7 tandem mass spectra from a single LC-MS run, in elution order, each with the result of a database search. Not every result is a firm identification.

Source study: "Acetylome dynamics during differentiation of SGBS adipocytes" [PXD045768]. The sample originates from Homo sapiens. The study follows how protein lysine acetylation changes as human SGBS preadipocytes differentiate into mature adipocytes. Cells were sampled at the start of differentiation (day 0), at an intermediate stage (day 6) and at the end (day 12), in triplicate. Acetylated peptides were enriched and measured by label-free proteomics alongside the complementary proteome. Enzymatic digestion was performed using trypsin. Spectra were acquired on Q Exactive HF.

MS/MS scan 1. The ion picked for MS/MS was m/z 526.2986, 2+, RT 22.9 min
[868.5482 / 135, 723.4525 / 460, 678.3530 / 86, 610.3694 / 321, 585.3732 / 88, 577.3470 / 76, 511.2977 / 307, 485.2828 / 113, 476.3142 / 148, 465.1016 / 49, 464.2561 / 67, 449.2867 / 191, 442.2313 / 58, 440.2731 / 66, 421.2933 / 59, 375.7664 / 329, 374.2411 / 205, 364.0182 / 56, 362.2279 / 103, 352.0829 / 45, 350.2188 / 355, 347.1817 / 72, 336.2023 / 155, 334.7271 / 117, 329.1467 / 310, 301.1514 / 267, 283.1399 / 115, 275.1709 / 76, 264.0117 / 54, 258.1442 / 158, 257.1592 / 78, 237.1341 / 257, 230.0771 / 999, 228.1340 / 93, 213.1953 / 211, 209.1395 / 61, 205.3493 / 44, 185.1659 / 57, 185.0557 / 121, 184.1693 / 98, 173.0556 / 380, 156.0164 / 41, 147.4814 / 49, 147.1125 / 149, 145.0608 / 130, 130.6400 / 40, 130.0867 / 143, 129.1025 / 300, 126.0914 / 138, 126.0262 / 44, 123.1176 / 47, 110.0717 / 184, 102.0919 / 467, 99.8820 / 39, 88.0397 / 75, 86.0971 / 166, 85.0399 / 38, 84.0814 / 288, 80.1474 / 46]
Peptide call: DGGVLVHVQK
Assignment confidence: very strong
Calculated monoisotopic mass: 1050.5822 Da
Precursor error: +0.4 ppm
Matched intensity: 68%
Protein's organism: Homo sapiens
Identified fragments:
- 230.0771: b3
- 723.4525: y6
- 173.0556: b2
- 350.2188: LVH internal
- 610.3694: y5
- 329.1467: b4
- 511.2977: y4
- 129.1025: y1-H2O
- 84.0814: imm(K-NH3)
- 301.1514: a4
- 237.1341: VH internal
- 374.2411: y3
- 449.2867: VLVH internal
- 110.0717: imm(H)
- 86.0971: imm(L/I)
- 258.1442: y2-NH3
- 336.2023: VHV internal
- 147.1125: y1
- 130.0867: y1-NH3
- 145.0608: a2
- 362.2279: y6 2+
- 228.1340: VQ internal
- 678.3530: b7
- 257.1592: y2-H2O
- 275.1709: y2
- 88.0397: a1
- 440.2731: y8 2+
- 209.1395: VH-CO internal
- 442.2313: b5

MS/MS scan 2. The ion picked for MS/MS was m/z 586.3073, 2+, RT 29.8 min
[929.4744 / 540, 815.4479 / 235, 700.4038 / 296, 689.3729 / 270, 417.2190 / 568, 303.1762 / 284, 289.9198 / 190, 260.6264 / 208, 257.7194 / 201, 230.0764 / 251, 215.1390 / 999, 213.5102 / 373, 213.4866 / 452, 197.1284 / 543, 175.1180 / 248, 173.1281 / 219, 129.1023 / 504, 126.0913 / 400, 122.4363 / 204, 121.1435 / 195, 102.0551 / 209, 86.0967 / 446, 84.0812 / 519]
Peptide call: EIDNIK[Acetyl]NQR
Assignment confidence: very strong
Calculated monoisotopic mass: 1170.5993 Da
Precursor error: +0.6 ppm
Matched intensity: 51%
Protein's organism: Homo sapiens
Identified fragments:
- 215.1390: a2
- 417.2190: y3
- 929.4744: y7
- 86.0967: imm(L/I)
- 126.0913: imm(K(ac)-NH3)
- 700.4038: y5
- 303.1762: y2
- 230.0764: DN internal
- 175.1180: y1
- 102.0551: a1

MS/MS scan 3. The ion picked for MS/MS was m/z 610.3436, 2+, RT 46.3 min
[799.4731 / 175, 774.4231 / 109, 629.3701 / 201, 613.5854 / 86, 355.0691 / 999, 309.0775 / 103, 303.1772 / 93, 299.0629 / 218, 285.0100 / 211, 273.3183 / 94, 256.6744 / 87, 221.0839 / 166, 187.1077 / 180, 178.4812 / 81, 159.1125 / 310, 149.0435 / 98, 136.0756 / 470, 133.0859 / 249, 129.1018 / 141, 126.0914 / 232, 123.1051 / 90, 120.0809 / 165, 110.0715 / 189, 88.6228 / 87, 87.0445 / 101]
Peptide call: SVAYK[Acetyl]NVIGAR
Assignment confidence: moderate
Identified fragments:
- 136.0756: imm(Y)
- 159.1125: a2
- 126.0914: imm(K(ac)-NH3)
- 629.3701: y6
- 187.1077: b2
- 799.4731: y7
- 303.1772: y3

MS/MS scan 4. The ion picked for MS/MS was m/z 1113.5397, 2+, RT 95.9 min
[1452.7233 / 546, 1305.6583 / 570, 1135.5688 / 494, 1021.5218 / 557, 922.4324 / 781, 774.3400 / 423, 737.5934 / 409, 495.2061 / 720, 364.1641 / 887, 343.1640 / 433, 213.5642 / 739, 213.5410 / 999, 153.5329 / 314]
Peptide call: TPGSTC[Carbamidomethyl]AVFGLGGVGLSAVMGC[Carbamidomethyl]K
Assignment confidence: strong
Calculated monoisotopic mass: 2225.0643 Da
Precursor error: +0.3 ppm
Matched intensity: 69%
Identified fragments:
- 364.1641: y3
- 922.4324: y9
- 495.2061: y4
- 1305.6583: y14
- 1021.5218: y10
- 1452.7233: y15
- 1135.5688: y12
- 343.1640: b4
- 774.3400: b8

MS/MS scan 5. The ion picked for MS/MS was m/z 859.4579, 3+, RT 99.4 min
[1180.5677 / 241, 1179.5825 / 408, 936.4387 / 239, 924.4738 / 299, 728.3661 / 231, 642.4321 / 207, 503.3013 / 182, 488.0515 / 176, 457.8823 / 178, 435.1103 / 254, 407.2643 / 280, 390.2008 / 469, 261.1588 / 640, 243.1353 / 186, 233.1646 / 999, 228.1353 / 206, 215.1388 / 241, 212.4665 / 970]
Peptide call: no peptide assigned

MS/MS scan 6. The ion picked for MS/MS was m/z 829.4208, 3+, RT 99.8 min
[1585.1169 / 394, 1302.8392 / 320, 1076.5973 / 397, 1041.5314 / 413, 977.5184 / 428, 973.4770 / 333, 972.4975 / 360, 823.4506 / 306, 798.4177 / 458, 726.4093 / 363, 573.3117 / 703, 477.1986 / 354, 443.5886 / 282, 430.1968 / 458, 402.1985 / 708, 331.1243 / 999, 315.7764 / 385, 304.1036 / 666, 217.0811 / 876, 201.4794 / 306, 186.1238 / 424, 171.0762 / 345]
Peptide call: SENVLGEVGSGFK[Acetyl]VAM[Oxidation]HILNNGR
Assignment confidence: strong
Calculated monoisotopic mass: 2485.2384 Da
Precursor error: +0.9 ppm
Matched intensity: 51%
Protein's organism: Homo sapiens
Identified fragments:
- 331.1243: b3
- 217.0811: b2
- 402.1985: a4
- 573.3117: y5
- 430.1968: b4
- 1041.5314: y9
- 1076.5973: y10-CH4SO
- 972.4975: y18 2+
- 823.4506: y7

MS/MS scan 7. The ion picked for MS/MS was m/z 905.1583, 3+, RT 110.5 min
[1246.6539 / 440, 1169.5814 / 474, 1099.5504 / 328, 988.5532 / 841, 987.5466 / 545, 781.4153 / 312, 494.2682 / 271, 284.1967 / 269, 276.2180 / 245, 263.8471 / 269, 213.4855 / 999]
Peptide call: GLLC[Carbamidomethyl]GLGAGVAEAVVVVC[Carbamidomethyl]PMETIK[Acetyl]VK picked at isotope +1
Assignment confidence: weak
Other possibilities: GLLC[Carbamidomethyl]GLGAGVAEAVVVVC[Carbamidomethyl]PMETIKVK[Acetyl] picked at isotope +1 - very weak
The doubt is over which residue is modified.
Identified fragments (top candidate):
- 988.5532: y8 M+1
- 987.5466: y8
- 1169.5814: b13
- 1246.6539: y10
- 781.4153: b9-H2O
- 284.1967: b3